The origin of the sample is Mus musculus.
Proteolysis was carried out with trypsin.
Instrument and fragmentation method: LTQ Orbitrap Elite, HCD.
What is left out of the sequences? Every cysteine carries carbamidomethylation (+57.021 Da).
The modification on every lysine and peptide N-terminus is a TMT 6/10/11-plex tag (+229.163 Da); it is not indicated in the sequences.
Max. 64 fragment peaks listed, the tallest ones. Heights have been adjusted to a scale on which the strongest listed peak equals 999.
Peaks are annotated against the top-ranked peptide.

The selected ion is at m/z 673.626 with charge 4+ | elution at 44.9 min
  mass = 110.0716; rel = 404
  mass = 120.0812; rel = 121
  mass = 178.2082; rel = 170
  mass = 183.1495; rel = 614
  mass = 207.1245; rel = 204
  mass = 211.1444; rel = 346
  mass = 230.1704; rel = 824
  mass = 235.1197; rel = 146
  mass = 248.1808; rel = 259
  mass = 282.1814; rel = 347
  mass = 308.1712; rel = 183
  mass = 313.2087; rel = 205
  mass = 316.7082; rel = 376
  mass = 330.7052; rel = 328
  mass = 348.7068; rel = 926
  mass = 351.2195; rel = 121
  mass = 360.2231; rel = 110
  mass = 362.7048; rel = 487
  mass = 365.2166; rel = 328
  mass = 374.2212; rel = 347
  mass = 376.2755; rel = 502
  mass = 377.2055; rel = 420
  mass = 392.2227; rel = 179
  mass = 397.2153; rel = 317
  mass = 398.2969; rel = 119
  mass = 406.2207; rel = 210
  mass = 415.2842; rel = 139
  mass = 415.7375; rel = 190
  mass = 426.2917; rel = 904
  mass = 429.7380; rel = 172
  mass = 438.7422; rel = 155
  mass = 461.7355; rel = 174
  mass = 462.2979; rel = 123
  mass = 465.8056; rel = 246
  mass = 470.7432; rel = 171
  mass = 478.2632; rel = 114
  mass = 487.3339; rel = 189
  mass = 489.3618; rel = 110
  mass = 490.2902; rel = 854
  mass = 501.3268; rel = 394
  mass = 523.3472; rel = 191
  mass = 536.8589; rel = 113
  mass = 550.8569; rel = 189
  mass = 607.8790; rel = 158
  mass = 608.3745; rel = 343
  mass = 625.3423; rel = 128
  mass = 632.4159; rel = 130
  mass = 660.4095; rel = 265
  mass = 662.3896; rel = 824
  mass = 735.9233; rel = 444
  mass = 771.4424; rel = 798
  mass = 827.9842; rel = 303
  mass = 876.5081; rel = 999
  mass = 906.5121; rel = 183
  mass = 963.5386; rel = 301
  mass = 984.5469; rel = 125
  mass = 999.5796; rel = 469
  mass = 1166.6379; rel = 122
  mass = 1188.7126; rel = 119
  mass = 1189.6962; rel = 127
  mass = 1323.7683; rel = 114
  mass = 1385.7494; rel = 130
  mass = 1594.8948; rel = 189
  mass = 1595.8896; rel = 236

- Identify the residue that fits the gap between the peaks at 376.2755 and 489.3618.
  The residue mass of leucine or isoleucine (L/I) is 113.0841, which matches the gap of 113.0863.

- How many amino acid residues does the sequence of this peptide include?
  It contains 21 residues.

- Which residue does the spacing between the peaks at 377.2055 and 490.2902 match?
  That is a gap of 113.0847, so it matches leucine or isoleucine (L/I) (residue mass 113.0841).

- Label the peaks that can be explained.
  y(1)	376.2755
y(2)	489.3618
y(8)	999.5796
y(11)	1323.7683
y(11)^2	662.3896
y(12)^2	735.9233
y(13)^2	771.4424
y(14)^2	827.9842
y(15)^2	876.5081
y(17)^2	984.5469
b(1)	377.2055
b(2)	490.2902
b(4)^2	362.7048
b(5)^2	406.2207
b(6)^2	470.7432
b(2)-CH4SO	426.2917
b(3)-CH4SO	523.3472
b(5)-H2O^2	397.2153
b(6)-H2O^2	461.7355
a(2)	462.2979
internal LP-CO	183.1495
internal PH-CO	207.1245
internal LP	211.1444
internal PH	235.1197
internal PLA	282.1814
imm(H)	110.0716
imm(F)	120.0812
whole tag	230.1704

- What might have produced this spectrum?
  M(ox)LPHSEPLAFPARPGGQGNIK (99%)

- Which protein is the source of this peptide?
  Heat shock protein beta-7 (Hspb7, P35385), residues 55 to 75.